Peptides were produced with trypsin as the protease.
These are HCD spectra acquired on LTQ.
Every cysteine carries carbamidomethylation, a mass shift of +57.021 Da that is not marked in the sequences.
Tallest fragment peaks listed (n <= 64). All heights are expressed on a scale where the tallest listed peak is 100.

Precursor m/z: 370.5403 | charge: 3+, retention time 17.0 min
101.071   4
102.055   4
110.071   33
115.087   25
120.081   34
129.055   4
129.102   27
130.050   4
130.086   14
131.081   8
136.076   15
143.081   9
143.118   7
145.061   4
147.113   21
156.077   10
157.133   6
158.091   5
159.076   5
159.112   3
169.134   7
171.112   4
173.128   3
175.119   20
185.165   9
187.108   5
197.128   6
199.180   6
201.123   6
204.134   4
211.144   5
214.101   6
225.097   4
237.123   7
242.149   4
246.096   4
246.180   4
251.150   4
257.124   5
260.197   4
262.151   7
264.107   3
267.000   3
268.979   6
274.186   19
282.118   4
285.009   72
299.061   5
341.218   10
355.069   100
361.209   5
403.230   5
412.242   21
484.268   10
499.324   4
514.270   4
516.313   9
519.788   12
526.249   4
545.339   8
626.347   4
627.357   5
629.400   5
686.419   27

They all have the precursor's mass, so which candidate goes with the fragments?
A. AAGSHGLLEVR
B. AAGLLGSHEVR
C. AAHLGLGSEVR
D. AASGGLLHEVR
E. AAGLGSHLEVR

Result: A, AAGSHGLLEVR. Matched b and y ions per candidate: 10 for A, 6 for B, 6 for C, 7 for D and 7 for E.

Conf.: confident, 99%
What each peak is: 175.119: y1 | 274.186: y2 | 403.230: y3 | 516.313: y4 | 629.400: y5 | 686.419: y6 | 412.242: y7 2+ | 484.268: y9 2+ | 519.788: y10 2+ | 143.081: b2 | 158.091: y1-NH3 | 115.087: a2 | 264.107: internal GSH-H2O | 282.118: internal GSH | 102.055: Imm-E | 110.071: Imm-H